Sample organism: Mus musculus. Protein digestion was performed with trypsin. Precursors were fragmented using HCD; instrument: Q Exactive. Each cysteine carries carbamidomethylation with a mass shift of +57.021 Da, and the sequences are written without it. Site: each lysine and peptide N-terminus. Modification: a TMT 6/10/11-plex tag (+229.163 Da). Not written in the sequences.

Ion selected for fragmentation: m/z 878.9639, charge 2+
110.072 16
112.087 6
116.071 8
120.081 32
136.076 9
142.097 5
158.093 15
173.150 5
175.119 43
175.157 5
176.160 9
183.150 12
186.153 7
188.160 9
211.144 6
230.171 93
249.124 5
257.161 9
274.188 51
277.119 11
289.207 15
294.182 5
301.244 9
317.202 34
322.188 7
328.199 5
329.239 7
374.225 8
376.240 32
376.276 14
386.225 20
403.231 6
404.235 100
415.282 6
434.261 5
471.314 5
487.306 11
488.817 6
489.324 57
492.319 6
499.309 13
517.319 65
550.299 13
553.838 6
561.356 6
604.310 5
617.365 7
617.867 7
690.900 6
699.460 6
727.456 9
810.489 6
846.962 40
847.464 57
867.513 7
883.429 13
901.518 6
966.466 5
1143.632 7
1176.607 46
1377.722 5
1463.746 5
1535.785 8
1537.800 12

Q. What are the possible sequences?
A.
  SSIPLM[+15.9949]GFEFEVR: 99%

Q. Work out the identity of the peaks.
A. y1 at 175.12, y2 at 274.19, y3 at 403.23, y4 at 550.30, y7 at 883.43, b1 at 317.20, b2 at 404.24, b3 at 517.32, b5 at 727.46, y1-NH3 at 158.09, y2-NH3 at 257.16, y8-CH4SO at 966.47, y10-CH4SO at 1176.61, b2-H2O at 386.23, b3-H2O at 499.31, b6-CH4SO at 810.49, b7-CH4SO at 867.51, b9-CH4SO at 1143.63, a1 at 289.21, a2 at 376.24, a3 at 489.32, a5 at 699.46, prec-CH4SO²⁺ at 846.96, IP-CO internal at 183.15, IP internal at 211.14, FE-CO internal at 249.12, FE internal at 277.12, immonium R-NH3 at 112.09, immonium F at 120.08, whole tag at 230.17, prec-CH4SO²⁺+i at 847.46

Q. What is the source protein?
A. WD repeat and FYVE domain-containing protein 2 (Wdfy2, Q8BUB4), residues 330 to 342.

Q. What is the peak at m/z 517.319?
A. Peak at m/z 517.319, assigned b3: the first 3 residues (SSI), charge 1+.